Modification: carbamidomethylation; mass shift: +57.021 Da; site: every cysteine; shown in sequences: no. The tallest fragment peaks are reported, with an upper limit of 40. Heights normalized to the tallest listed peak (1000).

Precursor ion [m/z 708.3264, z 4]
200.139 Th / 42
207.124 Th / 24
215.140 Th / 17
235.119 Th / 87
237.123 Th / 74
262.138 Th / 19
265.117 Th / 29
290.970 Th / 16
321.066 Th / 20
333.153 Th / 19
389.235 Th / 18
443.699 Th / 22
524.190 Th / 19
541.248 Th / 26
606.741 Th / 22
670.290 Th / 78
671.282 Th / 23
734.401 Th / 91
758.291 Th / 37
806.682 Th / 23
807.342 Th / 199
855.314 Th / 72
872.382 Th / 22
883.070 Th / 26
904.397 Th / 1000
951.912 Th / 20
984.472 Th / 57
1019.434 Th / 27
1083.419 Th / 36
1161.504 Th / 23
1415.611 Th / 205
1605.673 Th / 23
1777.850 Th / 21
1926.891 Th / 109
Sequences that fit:
1) LAKTYETTLEKCCAAADPHECYAK	strong
Formula: C120H188N32O41S3
Calculated monoisotopic mass: 2829.2772 Da
Error: -0.2 ppm
Matched intensity: 70%
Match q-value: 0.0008
From protein: Albumin (ALB, P02768)
Residues: 373-396
Species: Homo sapiens
Residues whose order the peaks leave open: L1-A14, C21-K24
Marked peaks:
904.397,y(7)
807.342,y(6)
1926.891,b(17)
235.119,internal PH
670.290,y(5)
237.123,internal TY-28
200.139,y(2)-18
758.291,internal PHECYA
265.117,internal TY
1019.434,y(8)
541.248,y(4)
207.124,internal PH-28
1161.504,y(10)
443.699,y(7)-18^2
215.140,internal TL

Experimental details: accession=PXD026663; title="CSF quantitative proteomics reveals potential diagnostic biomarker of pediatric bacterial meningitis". The origin of the sample is Homo sapiens. Sample conditions: material: cerebrospinal fluid. For digestion, trypsin was used. Which instrument? Q Exactive. Peaks come from MaxQuant's processed lists, in which most multiply charged fragments are given as 1+.